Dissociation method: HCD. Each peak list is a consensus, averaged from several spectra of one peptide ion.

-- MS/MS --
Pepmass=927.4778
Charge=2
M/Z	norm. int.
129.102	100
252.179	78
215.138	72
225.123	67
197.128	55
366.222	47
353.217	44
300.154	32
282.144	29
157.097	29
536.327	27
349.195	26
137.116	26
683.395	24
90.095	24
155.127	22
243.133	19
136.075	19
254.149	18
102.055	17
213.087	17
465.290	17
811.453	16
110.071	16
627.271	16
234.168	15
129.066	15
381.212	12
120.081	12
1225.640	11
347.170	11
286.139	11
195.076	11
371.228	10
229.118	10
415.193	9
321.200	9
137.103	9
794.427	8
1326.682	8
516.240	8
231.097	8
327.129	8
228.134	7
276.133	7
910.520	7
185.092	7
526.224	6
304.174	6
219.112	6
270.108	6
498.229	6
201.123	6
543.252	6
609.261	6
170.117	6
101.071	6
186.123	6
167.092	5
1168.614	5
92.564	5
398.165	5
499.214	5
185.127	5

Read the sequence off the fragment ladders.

The uncharged mass of the precursor at m/z 927.4778 (2+) is 1852.941 Da.

y series, C-terminal residue first, counted from water plus a proton (19.018):
y1 155.127: +136.109 = K(+8.01)
y2 252.179: +97.052 = P
y3 366.222: +114.043 = N
y4 465.290: +99.068 = V
y5 536.327: +71.037 = A
y6 683.395: +147.068 = F
y7 811.453: +128.058 = Q
y8 910.520: +99.067 = V
y(n) 1168.614: +258.094 = maybe E + E
y(n) 1225.640: +57.026 = G
y(n) 1326.682: +101.042 = T
Between the last y ion and the whole peptide (MH+): 527.27 = a gap (residues unknown)

Reading the b ions from the N-terminus, with a proton (1.007) as the start:
b2 243.133: +242.126 = possibly E + L/I, or K + N
b3 300.154: +57.021 = G

Joining the ladders at b 300.154 and y 1326.682: 228.12 = possibly D + L/I, or E + V

Reading, N- to C-terminus: [gap 242.126]G[gap 228.12]TG[gap 258.094]VQFAVNPK[+8.0142] (unresolved stretches are given as masses).

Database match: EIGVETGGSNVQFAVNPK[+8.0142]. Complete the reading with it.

The gap of 242.126 is EI, calculated 242.127.
The gap of 228.12 is VE, calculated 228.111.
The gap of 258.094 is GSN, calculated 258.096.
Whole peptide: calculated 1852.941 Da, measured 1852.941.

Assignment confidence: 99%
Ion assignments: 101.071 imm Q; 102.055 a1; 120.081 imm F; 129.102 internal GV-28; 137.116 y1-18; 155.127 y1; 157.097 internal GV; 201.123 internal VE-28; 213.087 internal ET-18; 215.138 a2; 219.112 internal FA; 225.123 b2-18; 228.134 internal VQ; 229.118 internal VE; 231.097 internal ET; 234.168 y2-18; 243.133 b2; 252.179 y2; 276.133 internal QF; 282.144 b3-18; 286.139 internal GVE; 300.154 b3; 347.170 internal QFA; 349.195 y3-17; 366.222 y3; 381.212 b4-18; 465.290 y4; 536.327 y5; 683.395 y6; 794.427 y7-17; 811.453 y7; 910.520 y8; 1168.614 y11; 1225.640 y12; 1326.682 y13